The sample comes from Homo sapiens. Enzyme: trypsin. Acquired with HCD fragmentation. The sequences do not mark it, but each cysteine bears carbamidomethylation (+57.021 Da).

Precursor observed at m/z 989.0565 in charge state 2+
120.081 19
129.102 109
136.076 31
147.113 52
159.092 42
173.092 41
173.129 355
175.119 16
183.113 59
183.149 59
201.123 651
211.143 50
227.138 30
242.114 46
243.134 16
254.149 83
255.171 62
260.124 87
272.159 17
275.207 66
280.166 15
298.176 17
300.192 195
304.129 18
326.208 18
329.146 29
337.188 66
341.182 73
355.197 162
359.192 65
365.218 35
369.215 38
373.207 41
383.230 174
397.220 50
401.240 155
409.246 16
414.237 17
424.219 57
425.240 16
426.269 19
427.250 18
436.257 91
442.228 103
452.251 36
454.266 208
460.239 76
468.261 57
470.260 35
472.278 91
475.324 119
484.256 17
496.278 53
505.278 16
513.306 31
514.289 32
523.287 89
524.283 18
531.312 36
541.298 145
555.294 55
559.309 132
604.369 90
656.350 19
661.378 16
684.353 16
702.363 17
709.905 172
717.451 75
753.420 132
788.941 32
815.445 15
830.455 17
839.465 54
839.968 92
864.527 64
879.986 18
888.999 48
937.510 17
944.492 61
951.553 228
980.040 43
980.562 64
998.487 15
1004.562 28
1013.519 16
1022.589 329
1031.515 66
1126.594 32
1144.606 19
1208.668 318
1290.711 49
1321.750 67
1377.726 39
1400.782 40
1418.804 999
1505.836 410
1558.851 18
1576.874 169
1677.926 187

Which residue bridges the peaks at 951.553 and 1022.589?
The spacing comes out at 71.036. That corresponds to alanine (A), residue mass 71.037.

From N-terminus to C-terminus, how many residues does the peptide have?
Peptide length = 18 residues.

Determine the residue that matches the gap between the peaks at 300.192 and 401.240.
The observed gap, 101.048, agrees with the residue mass of threonine (T), 101.048.

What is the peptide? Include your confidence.
SLVTASPLWASFLESLKK
How sure: almost certain, 99%
Also possible: none in contention

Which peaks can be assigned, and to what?
1418.804: y12 | 201.123: b2 | 1505.836: y13 | 173.129: a2 | 1022.589: y9 | 1208.668: y10 | 951.553: y8 | 454.266: b5-H2O | 300.192: b3 | 1677.926: y15 | 383.230: b4-H2O | 709.905: y12^2 | 1576.874: y14 | 401.240: b4 | 541.298: b6-H2O | 559.309: b6 | 753.420: y13^2 | 475.324: y4 | 129.102: y1-H2O | 839.968: y15^2 13C | 472.278: b5 | 604.369: y5 | 260.124: int TAS | 254.149: int VTA-H2O | 717.451: y6 | 1321.750: y11 | 275.207: y2 | 359.192: int VTAS | 864.527: y7 | 183.113: b2-H2O | 183.149: int PL-CO | 468.261: int PLWA | 555.294: int PLWAS | 839.465: y15^2 | 147.113: y1 | 211.143: int PL | 888.999: y16^2 | 242.114: int TAS-H2O | 159.092: immonium W | 173.092: int TA | 1400.782: y12-H2O | 369.215: int ASPL | 531.312: a6 | 788.941: y14^2 | 120.081: immonium F | 1558.851: y14-H2O | 879.986: y16-H2O^2 | 484.256: int SPLW | 272.159: int VTA | 830.455: y15-H2O^2 | 702.363: int PLWASF | 937.510: b9-H2O | 298.176: int SPL | 661.378: y11^2 | 243.134: int LE | 280.166: int SPL-H2O

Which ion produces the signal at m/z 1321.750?
The peak at m/z 1321.750 is assigned to y11, which represents the last 11 residues (LWASFLESLKK), charge 1+.

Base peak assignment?
m/z 1418.804: y12, the last 12 residues (PLWASFLESLKK), charge 1+.

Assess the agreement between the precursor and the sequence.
+0.1 ppm, based on a calculated m/z of 989.0564.

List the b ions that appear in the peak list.
b2, b3, b4, b5 and b6.